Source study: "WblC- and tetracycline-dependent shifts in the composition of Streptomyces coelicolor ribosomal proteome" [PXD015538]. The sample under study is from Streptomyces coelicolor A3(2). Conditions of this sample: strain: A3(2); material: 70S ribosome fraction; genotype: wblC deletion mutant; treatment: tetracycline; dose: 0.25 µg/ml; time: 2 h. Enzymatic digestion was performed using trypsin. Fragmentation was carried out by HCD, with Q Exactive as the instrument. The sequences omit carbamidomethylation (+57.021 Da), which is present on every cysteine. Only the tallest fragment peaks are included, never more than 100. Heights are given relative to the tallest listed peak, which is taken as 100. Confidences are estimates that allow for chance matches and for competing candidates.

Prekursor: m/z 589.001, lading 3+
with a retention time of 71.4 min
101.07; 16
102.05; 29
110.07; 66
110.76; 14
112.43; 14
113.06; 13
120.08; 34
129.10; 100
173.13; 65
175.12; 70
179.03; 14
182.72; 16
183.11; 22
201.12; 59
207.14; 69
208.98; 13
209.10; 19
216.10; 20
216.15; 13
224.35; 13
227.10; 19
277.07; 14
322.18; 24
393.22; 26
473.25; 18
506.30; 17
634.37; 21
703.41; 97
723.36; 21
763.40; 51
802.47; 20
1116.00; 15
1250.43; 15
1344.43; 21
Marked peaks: 101.07 (immonium Q) | 102.05 (immonium E) | 110.07 (immonium H) | 175.12 (y_1) | 322.18 (b_3) | 393.22 (b_4) | 473.25 (b_10-H2O++) | 506.30 (b_5) | 634.37 (b_7) | 703.41 (y_6) | 763.40 (b_8) | 802.47 (y_7)
Likeliest peptide: LAHALGAEVTVLSQSLR (99%)
PTMs: none | Formula: C77H133N23O24 | Calculated monoisotopic mass: 1763.9894 Da | Explained intensity: 43% | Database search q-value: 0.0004